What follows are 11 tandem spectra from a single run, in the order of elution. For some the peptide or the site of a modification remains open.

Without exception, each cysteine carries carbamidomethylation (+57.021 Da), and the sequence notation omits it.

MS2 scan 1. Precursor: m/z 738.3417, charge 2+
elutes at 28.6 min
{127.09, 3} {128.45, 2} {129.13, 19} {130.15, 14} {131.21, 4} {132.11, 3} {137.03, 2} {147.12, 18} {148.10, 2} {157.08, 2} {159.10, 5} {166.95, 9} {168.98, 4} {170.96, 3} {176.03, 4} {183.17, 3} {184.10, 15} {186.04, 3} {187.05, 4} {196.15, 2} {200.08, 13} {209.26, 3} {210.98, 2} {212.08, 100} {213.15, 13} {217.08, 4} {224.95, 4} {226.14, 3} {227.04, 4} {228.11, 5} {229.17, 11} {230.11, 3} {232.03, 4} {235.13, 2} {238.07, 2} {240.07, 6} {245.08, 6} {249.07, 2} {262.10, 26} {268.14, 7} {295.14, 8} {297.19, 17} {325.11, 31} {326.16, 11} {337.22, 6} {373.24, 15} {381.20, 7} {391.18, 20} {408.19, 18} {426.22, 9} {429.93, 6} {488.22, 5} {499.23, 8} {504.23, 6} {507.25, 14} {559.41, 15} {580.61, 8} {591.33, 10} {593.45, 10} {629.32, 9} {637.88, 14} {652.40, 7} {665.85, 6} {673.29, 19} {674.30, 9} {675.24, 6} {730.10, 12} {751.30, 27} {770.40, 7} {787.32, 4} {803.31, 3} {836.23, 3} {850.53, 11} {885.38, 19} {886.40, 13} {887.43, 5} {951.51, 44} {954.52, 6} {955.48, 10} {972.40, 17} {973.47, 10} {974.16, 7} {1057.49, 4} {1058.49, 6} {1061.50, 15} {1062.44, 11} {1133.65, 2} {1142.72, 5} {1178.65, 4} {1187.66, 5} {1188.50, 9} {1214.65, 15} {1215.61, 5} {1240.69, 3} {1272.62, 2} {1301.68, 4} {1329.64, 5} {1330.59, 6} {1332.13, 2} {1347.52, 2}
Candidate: WRTDNPDSIEDK
Assignment confidence: almost certain
PTMs: none
Calculated monoisotopic mass: 1474.6688 Da
Precursor neutral mass: 1474.669 Da
Annotated peaks: y1 = 147.12; y2 = 262.10; y3 = 391.18; y4 = 504.23; y5 = 591.33; y7 = 803.31; b5 = 673.29; b6 = 770.40; b7 = 885.38; b8 = 972.40; b10 = 1214.65; b11 = 1329.64; y1-18 = 129.13; y2-17 = 245.08; y3-18 = 373.24; y11-17 = 1272.62; b2-18 = 325.11; b3-18 = 426.22; b8-17 = 955.48; a9 = 1057.49; b5 13C = 674.30; b7 13C = 886.40; b8 13C = 973.47; b10 13C = 1215.61

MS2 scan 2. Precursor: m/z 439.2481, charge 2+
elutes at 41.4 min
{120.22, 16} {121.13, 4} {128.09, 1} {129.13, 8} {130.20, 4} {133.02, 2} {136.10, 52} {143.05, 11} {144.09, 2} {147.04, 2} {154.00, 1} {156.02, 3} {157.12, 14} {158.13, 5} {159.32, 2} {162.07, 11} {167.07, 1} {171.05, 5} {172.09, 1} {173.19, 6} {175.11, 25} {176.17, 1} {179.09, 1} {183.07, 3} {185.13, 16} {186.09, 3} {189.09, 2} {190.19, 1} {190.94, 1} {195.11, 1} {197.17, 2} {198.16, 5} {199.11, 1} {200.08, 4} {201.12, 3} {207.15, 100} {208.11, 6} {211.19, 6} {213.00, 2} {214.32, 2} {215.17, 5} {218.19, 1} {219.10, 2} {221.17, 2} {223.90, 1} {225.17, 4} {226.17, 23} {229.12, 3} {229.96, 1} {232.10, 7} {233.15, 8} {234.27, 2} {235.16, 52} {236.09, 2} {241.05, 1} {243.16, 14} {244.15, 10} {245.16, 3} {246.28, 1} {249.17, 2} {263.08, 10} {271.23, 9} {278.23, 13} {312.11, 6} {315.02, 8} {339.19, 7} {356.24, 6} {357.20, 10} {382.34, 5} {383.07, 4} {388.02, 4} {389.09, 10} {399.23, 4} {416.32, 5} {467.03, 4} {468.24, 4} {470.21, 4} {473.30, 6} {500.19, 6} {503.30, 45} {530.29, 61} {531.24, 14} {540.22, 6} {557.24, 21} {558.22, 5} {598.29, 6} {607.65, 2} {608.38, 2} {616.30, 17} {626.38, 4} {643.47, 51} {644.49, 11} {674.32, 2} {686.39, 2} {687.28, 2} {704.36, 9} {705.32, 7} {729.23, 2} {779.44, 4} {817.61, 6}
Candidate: SFLGGQIR
Assignment confidence: almost certain
PTMs: none
Calculated monoisotopic mass: 876.4818 Da
Precursor neutral mass: 876.482 Da
Annotated peaks: y1 = 175.11; y3 = 416.32; y4 = 473.30; y5 = 530.29; y6 = 643.47; b2 = 235.16; y1-18 = 157.12; y2-17 = 271.23; y3-17 = 399.23; y6-17 = 626.38; a2 = 207.15; imm(F) = 120.22; y5 13C = 531.24; y6 13C = 644.49

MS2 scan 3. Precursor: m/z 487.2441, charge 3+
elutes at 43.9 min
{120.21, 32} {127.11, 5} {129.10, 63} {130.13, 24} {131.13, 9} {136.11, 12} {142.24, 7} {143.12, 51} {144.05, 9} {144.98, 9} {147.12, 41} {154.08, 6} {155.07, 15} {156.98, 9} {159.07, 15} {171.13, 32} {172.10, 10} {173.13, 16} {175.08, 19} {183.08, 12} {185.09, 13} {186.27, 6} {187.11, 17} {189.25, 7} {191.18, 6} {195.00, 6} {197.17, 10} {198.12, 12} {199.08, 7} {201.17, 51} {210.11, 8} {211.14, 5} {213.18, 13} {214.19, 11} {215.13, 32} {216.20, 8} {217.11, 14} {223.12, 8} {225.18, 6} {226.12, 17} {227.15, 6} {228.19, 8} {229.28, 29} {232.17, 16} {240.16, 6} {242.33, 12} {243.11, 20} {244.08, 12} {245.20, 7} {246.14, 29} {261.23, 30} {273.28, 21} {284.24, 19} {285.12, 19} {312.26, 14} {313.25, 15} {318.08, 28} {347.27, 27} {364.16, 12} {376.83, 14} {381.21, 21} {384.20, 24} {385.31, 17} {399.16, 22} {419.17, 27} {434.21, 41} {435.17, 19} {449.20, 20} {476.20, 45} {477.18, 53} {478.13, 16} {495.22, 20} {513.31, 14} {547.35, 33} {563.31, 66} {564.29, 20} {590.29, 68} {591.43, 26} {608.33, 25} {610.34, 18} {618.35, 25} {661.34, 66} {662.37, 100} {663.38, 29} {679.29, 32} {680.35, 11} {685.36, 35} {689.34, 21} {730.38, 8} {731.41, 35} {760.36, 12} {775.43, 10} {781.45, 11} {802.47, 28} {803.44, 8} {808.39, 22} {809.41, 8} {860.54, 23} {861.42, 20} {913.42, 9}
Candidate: EDLHLAFASGTGNK
Assignment confidence: almost certain
PTMs: none
Calculated monoisotopic mass: 1458.7103 Da
Precursor neutral mass: 1458.710 Da
Annotated peaks: y1 = 147.12; y2 = 261.23; y3 = 318.08; y4 = 419.17; y4^2+ = 210.11; y5 = 476.20; y6 = 563.31; y8 = 781.45; b4 = 495.22; b6 = 679.29; b8^2+ = 449.20; y1-18 = 129.10; y2-18 = 243.11; b4-18 = 477.18; b5-18 = 590.29; b6-18 = 661.34; b7-18 = 808.39; a2 = 217.11; b5 or y12^2+ = 608.33; imm(F) = 120.21; b4-18 13C = 478.13; y6 13C = 564.29; b5-18 13C = 591.43; b6 13C = 680.35; b7-18 13C = 809.41

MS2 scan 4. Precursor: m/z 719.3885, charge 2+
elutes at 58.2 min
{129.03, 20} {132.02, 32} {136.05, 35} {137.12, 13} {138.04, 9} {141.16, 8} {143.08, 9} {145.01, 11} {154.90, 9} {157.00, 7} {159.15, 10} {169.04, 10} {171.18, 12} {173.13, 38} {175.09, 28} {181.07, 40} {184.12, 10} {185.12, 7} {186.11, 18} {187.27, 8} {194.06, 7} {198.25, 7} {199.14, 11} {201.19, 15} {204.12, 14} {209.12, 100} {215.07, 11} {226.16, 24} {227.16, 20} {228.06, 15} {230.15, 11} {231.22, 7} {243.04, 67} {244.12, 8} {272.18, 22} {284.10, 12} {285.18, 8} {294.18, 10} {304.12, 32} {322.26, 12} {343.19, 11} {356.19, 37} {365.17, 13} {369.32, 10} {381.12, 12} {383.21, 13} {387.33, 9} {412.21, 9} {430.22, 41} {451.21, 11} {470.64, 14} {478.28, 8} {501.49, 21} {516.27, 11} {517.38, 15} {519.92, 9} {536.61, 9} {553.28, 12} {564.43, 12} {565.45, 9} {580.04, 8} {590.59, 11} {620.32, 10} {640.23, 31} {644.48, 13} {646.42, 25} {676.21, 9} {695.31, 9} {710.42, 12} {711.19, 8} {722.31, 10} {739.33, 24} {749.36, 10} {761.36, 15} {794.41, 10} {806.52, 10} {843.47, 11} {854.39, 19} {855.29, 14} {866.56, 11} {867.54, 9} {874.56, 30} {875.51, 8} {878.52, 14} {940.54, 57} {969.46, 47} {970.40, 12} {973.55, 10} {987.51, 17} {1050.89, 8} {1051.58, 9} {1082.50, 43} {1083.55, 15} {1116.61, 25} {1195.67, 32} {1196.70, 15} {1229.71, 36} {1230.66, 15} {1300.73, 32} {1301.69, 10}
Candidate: HALELIDEIQTR
Assignment confidence: almost certain
PTMs: none
Calculated monoisotopic mass: 1436.7623 Da
Precursor neutral mass: 1436.762 Da
Annotated peaks: y1 = 175.09; y4 = 517.38; y5 = 646.42; y6 = 761.36; y7 = 874.56; y8 = 987.51; y9 = 1116.61; y10 = 1229.71; y11 = 1300.73; b2 = 209.12; b3 = 322.26; b4 = 451.21; b5 = 564.43; y1-18 = 157.00; b3-18 = 304.12; a2 = 181.07; a3 = 294.18; prec-18^2+ = 710.42; y7 13C = 875.51; y10 13C = 1230.66; y11 13C = 1301.69

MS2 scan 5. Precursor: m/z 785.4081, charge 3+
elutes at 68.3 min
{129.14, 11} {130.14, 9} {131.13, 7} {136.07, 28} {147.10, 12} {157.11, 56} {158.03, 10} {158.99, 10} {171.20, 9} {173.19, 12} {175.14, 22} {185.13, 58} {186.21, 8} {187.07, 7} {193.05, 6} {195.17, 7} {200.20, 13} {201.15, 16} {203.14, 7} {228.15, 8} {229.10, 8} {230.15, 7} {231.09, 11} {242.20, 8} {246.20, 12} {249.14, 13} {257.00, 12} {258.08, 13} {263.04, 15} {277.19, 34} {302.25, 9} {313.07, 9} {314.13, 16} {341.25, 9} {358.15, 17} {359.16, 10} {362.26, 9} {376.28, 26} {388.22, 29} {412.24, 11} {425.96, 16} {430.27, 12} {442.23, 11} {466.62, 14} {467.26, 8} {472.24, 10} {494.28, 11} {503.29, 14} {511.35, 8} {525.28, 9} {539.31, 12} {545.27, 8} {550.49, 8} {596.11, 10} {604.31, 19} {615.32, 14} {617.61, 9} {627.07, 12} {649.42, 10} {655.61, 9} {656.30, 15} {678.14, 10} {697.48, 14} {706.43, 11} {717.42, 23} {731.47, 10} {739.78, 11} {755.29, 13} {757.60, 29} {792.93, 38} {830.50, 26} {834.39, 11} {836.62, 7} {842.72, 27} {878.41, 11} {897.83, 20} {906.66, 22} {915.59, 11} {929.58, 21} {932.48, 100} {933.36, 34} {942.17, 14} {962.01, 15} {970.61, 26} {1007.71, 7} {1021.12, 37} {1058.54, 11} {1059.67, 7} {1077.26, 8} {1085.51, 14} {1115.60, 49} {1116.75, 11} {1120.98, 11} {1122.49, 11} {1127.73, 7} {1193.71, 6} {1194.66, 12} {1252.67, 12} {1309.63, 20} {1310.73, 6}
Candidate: LAETGAQVAGFGHGEVLLTDAAAR
Assignment confidence: almost certain
PTMs: none
Calculated monoisotopic mass: 2353.2026 Da
Precursor neutral mass: 2353.202 Da
Annotated peaks: y1 = 175.14; y2 = 246.20; y4 = 388.22; y5 = 503.29; y6 = 604.31; y7 = 717.42; y8 = 830.50; y9 = 929.58; y10 = 1058.54; y11 = 1115.60; y12 = 1252.67; y12^2+ = 627.07; y13 = 1309.63; y13^2+ = 655.61; y15^2+ = 757.60; y16^2+ = 792.93; y17^2+ = 842.72; y18^2+ = 906.66; y19^2+ = 942.17; y20^2+ = 970.61; y21^2+ = 1021.12; y23^2+ = 1120.98; b2 = 185.13; b3 = 314.13; b5 = 472.24; y2-18 = 228.15; b6-18 = 525.28; a2 or y1-18 = 157.11; y22^2+ or b12-17 = 1085.51; y10 13C = 1059.67; y11 13C = 1116.75; y13 13C = 1310.73

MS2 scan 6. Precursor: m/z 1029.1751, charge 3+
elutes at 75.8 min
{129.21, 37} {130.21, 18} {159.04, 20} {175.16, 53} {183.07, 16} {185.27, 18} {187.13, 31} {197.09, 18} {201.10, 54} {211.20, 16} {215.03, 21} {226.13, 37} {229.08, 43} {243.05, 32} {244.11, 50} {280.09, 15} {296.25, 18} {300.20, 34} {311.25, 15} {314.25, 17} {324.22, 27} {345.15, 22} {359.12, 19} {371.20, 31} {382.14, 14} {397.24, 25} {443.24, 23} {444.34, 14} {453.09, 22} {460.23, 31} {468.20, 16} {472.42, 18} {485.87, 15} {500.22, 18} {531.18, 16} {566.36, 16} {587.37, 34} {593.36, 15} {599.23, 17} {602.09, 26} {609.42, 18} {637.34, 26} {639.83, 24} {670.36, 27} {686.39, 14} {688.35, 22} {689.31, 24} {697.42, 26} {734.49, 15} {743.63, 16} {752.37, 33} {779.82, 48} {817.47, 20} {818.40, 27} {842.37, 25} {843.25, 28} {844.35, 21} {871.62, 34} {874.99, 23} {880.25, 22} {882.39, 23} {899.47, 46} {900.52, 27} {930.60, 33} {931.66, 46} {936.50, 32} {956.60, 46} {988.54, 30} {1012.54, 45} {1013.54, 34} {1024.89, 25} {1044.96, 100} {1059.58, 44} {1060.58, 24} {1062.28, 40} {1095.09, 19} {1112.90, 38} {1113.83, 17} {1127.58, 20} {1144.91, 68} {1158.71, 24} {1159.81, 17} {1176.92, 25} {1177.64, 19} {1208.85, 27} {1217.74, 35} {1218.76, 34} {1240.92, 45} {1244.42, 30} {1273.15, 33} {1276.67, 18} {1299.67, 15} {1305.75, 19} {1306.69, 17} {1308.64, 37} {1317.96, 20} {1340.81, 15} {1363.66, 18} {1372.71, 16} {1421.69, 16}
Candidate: EVIEAGAQTVLLNPTGVDVAEDREQM[Oxidation]ER
Assignment confidence: highly likely
PTMs: oxidation on M26
Calculated monoisotopic mass: 3084.5034 Da
Precursor neutral mass: 3084.503 Da
Annotated peaks: y1 = 175.16; y3^2+ = 226.13; y10^2+ = 639.83; y16^2+ = 931.66; y20^2+ = 1144.91; y21^2+ = 1208.85; y22^2+ = 1244.42; y24^2+ = 1308.64; y25^2+ = 1372.71; b2 = 229.08; b6 = 599.23; b7 = 670.36; b9 = 899.47; b2-18 = 211.20; b3-18 = 324.22; b9-17 = 882.39; a2 = 201.10; a3 = 314.25; y18^2+ or b21-18^2+ = 1044.96; b9 13C = 900.52

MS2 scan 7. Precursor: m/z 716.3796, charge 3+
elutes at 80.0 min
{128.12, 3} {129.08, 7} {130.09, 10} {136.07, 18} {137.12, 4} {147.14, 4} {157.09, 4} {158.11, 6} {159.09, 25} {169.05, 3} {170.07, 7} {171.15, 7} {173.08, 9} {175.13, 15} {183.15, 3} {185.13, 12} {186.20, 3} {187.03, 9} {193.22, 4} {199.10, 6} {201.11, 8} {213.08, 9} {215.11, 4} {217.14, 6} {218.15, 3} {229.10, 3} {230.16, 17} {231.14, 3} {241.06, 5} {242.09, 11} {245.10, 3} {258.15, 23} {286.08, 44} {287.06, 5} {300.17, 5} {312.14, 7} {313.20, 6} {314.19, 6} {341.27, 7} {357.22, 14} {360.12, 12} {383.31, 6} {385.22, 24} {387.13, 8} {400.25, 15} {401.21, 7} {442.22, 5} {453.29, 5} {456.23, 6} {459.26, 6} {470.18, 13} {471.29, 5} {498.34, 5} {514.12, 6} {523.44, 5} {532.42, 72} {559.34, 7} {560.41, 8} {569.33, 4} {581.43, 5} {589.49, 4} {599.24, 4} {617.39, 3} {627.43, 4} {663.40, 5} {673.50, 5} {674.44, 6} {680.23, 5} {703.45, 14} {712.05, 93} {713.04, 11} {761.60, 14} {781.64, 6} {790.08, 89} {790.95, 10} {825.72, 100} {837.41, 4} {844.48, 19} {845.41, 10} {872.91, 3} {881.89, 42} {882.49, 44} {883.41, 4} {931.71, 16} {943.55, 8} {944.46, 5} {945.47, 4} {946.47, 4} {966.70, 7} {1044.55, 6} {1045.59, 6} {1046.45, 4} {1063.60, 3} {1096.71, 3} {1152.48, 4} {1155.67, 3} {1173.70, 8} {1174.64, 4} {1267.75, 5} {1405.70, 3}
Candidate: ADVVIAGVPFDTGVSYRPGAR
Assignment confidence: almost certain
PTMs: none
Calculated monoisotopic mass: 2146.1171 Da
Precursor neutral mass: 2146.117 Da
Annotated peaks: y1 = 175.13; y4 = 400.25; y4^2+ = 201.11; y6^2+ = 360.12; y10 = 1063.60; y10^2+ = 532.42; y12^2+ = 663.40; y13^2+ = 712.05; y14^2+ = 761.60; y15^2+ = 790.08; y16^2+ = 825.72; y17^2+ = 881.89; y18^2+ = 931.71; b2 = 187.03; b3 = 286.08; b4 = 385.22; b5 = 498.34; b6 = 569.33; y1-18 = 157.09; y1-17 = 158.11; y2-17 = 229.10; b2-18 = 169.05; a2 = 159.09; a3 = 258.15; a4 = 357.22; imm(Y) = 136.07

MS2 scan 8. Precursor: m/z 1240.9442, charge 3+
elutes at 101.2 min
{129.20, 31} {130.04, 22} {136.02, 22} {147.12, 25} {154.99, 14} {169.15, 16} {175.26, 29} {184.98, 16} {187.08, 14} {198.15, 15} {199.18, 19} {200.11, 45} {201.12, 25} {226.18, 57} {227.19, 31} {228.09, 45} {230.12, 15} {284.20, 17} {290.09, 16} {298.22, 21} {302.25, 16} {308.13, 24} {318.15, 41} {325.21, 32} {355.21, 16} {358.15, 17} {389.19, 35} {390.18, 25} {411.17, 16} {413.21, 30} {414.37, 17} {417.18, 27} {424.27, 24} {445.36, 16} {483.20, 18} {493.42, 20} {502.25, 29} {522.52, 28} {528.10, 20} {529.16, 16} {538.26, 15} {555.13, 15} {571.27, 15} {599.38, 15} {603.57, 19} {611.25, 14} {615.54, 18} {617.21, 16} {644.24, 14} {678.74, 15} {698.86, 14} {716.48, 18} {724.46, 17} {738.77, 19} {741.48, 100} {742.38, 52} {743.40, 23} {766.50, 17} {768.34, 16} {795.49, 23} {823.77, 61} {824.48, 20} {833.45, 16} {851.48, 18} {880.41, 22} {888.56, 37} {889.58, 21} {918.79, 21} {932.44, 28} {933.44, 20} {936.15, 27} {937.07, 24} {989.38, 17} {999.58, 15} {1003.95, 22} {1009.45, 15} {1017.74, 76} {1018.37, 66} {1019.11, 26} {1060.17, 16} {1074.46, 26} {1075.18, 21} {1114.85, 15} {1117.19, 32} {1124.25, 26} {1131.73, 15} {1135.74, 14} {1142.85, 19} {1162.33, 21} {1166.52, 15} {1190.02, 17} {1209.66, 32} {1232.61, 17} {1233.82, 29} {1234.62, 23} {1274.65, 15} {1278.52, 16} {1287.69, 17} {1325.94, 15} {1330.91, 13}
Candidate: LGHDTSLAHGPFPEADPQYLVEDTIEFPVQVNGK
Assignment confidence: almost certain
PTMs: none
Calculated monoisotopic mass: 3719.8108 Da
Precursor neutral mass: 3719.811 Da
Annotated peaks: y1 = 147.12; y3 = 318.15; y4 = 417.18; y6 = 644.24; y7 = 741.48; y8 = 888.56; y20^2+ = 1131.73; b3 = 308.13; b6 = 611.25; b8 = 795.49; b9 = 932.44; b10 = 989.38; b12 = 1233.82; b16^2+ = 823.77; b18^2+ = 936.15; y1-18 = 129.20; y9-18 = 999.58; b7 or y7-17 = 724.46; b19^2+ or y9 = 1017.74; imm(Y) = 136.02; y7 13C = 742.38; y8 13C = 889.58; b9 13C = 933.44; b12 13C = 1234.62

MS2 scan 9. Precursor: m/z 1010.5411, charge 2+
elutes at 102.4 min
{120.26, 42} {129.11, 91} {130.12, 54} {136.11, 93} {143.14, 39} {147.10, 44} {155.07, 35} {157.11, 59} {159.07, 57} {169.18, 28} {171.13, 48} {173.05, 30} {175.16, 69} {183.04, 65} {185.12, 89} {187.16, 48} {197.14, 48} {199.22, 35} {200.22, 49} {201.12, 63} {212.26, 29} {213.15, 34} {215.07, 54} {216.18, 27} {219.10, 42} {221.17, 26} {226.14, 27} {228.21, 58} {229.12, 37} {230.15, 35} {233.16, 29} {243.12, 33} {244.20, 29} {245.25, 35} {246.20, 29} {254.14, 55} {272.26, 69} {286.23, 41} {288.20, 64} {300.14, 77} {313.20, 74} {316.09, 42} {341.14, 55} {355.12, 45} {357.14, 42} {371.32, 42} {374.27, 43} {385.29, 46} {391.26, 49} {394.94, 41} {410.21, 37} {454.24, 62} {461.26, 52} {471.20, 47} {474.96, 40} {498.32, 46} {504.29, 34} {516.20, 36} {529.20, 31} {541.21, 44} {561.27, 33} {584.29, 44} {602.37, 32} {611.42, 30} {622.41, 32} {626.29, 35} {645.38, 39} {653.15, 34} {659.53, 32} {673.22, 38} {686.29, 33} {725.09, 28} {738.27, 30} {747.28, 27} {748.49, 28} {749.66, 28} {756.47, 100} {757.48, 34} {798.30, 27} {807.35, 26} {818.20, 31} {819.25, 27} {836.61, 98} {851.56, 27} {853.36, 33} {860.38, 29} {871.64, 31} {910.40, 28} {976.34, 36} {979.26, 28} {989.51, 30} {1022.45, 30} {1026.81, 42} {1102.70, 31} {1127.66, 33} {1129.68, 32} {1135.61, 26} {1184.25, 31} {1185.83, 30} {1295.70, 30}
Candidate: LSAFFDLVQQDPVVSQVK
Assignment confidence: almost certain
PTMs: none
Calculated monoisotopic mass: 2019.0677 Da
Precursor neutral mass: 2019.068 Da
Annotated peaks: y1 = 147.10; y3 = 374.27; y4 = 461.26; y6 = 659.53; y7 = 756.47; y8 = 871.64; y10 = 1127.66; y16^2+ = 910.40; b2 = 201.12; b3 = 272.26; y1-18 = 129.11; y2-18 = 228.21; b3-18 = 254.14; a2 = 173.05; imm(F) = 120.26; y7 13C = 757.48

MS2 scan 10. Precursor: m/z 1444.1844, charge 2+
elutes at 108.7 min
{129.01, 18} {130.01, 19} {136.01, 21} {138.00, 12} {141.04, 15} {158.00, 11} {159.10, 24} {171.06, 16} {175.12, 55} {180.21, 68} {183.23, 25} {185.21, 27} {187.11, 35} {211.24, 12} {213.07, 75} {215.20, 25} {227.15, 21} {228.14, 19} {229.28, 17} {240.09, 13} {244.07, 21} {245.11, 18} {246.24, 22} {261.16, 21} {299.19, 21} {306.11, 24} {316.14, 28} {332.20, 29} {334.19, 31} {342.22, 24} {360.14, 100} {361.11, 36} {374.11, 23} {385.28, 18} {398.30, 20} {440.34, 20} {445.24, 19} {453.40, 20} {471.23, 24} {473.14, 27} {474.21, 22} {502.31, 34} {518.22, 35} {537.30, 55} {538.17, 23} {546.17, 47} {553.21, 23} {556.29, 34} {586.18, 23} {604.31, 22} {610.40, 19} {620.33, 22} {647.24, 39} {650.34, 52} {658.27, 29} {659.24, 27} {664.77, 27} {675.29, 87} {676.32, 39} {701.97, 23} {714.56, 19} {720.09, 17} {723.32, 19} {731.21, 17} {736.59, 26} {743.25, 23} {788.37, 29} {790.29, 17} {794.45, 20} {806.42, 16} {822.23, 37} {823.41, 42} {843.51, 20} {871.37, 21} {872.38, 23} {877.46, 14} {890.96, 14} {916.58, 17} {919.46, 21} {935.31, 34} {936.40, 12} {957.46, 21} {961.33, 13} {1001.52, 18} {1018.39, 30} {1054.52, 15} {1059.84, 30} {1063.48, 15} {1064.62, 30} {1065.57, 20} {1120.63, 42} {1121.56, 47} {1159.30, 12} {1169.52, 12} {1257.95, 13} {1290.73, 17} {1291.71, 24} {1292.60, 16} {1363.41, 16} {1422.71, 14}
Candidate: LM[Oxidation]PDFWEFPTVSMGLGPMNAIYQAR
Assignment confidence: more likely than not
Alternatives: LMPDFWEFPTVSM[Oxidation]GLGPMNAIYQAR, less likely
Positional isomers that this scan does not fully resolve.
Precursor neutral mass: 2886.354 Da
Annotated peaks (best match): y1 = 175.12; y2 = 246.24; y3 = 374.11; y4 = 537.30; y5 = 650.34; y9 = 1063.48; y10 = 1120.63; y12 = 1290.73; b2 = 261.16; b4 = 473.14; b5 = 620.33; b6 = 806.42; b7 = 935.31; b6-18 = 788.37; a4 = 445.24; a8 = 1054.52; imm(Y) = 136.01; imm(W) = 159.10; y4 13C = 538.17; b7 13C = 936.40

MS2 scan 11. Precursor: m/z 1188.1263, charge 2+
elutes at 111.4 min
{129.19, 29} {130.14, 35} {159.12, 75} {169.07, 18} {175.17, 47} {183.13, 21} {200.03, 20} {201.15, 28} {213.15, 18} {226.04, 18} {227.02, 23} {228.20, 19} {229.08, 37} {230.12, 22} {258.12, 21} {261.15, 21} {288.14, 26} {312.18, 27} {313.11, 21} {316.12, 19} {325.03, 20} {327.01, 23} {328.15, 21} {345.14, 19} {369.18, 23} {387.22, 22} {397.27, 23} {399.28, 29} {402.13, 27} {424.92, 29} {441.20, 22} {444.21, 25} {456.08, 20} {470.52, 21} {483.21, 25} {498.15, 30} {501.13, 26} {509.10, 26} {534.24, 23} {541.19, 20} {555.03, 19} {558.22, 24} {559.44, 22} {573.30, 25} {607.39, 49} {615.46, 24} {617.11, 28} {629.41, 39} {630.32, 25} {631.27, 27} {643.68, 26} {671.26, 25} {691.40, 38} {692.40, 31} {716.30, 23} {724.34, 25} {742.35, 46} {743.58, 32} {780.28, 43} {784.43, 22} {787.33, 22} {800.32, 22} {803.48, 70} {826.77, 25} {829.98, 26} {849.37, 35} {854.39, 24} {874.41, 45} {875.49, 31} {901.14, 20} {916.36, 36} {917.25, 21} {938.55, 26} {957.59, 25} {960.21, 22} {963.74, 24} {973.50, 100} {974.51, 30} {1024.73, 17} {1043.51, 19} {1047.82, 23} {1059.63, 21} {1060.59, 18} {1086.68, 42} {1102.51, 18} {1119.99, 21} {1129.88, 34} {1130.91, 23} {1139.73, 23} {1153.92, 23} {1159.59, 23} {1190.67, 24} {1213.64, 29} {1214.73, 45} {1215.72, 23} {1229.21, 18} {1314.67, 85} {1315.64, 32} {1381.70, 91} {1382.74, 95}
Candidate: LSDAADYLLVEVLGLGEQTNVR
Assignment confidence: almost certain
PTMs: none
Calculated monoisotopic mass: 2374.2380 Da
Precursor neutral mass: 2374.238 Da
Annotated peaks: y1 = 175.17; y7 = 803.48; y8 = 916.36; y9 = 973.50; y10 = 1086.68; y12 = 1314.67; b2 = 201.15; b3 = 316.12; b4 = 387.22; b6 = 573.30; b8 = 849.37; b11 = 1190.67; b2-18 = 183.13; b4-18 = 369.18; b10-18 = 1043.51; a3 = 288.14; y8 13C = 917.25; y9 13C = 974.51; y12 13C = 1315.64

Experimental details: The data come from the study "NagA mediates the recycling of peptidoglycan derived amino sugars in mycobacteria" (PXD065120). The analysed material came from Mycolicibacterium smegmatis. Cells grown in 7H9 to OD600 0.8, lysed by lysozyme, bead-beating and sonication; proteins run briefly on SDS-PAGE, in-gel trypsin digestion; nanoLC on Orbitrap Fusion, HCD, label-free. The sample: material: whole cells; medium: Middlebrook 7H9; time: mid-exponential phase (OD600 0.8); genotype: nagA deletion mutant. The enzyme used for digestion was trypsin. Measured on Orbitrap Fusion. Fragment masses are of low resolution, good to about 0.5 m/z.